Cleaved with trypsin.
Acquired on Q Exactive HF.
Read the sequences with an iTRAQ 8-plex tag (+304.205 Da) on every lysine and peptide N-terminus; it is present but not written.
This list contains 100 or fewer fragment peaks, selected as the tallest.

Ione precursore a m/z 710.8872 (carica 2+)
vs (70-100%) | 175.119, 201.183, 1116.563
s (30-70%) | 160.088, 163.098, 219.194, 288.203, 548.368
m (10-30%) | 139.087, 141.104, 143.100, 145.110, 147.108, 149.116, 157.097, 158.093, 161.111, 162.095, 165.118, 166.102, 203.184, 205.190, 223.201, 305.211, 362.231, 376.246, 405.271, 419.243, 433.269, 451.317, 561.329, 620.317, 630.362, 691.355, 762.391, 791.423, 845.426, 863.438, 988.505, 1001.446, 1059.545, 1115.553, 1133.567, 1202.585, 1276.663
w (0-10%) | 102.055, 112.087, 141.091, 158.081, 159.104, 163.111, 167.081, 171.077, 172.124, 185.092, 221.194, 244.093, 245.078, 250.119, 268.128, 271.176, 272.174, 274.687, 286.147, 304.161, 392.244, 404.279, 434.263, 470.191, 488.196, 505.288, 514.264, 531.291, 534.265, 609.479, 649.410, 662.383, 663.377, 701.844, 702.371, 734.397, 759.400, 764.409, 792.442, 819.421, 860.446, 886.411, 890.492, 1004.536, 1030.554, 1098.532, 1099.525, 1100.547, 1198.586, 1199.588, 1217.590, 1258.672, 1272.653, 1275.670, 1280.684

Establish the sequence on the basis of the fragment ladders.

The precursor has m/z 710.8872 and charge 2+, which gives a neutral mass of 1419.760 Da.

y series (read from the C-terminus; start 19.018, water plus a proton):
y1 175.119: +156.101 = R
y2 288.203: +113.084 = L/I
y4 531.291: +243.088 = a gap that fits D + Q, or E + N, or G + W (order open)
y5 630.362: +99.071 = V
y6 759.400: +129.038 = E
y7 860.446: +101.046 = T
y8 988.505: +128.059 = Q
y9 1059.545: +71.040 = A
From the last y ion up to MH+: 361.22 = G with the terminal +304.21

Reading the b ions from the N-terminus, with a proton (1.007) as the start:
b1 362.231: +361.224 = G with the terminal +304.21
b2 433.269: +71.038 = A
b3 561.329: +128.060 = Q
b4 662.383: +101.054 = T
b5 791.423: +129.040 = E
b6 890.492: +99.069 = V
b7 1004.536: +114.044 = N
b8 1133.567: +129.031 = E
MH+ minus water minus the last b ion: 269.19 = a gap that fits L/I + R (order open)

Result: GAQTEVNELR, 1419.762 Da (calculated). The mass differences alone cannot distinguish L from I.

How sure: 99%
Assignments:
102.055	immonium E
112.087	immonium R-NH3
158.093	y1-NH3
175.119	y1
271.176	y2-NH3
288.203	y2
305.211	cleaved tag
362.231	b1
405.271	a2
433.269	b2
514.264	y4-NH3
531.291	y4
561.329	b3
630.362	y5
662.383	b4
702.371	p-NH3²⁺
759.400	y6
791.423	b5
860.446	y7
890.492	b6
988.505	y8
1004.536	b7
1059.545	y9
1115.553	b8-H2O
1116.563	b8-NH3
1133.567	b8
Likely co-fragmented peptide: AEDAATPSTSNETPK [z=3] - y1 451.317, y2 548.368, b3 620.317, b4 691.355, b5 762.391, b6 863.438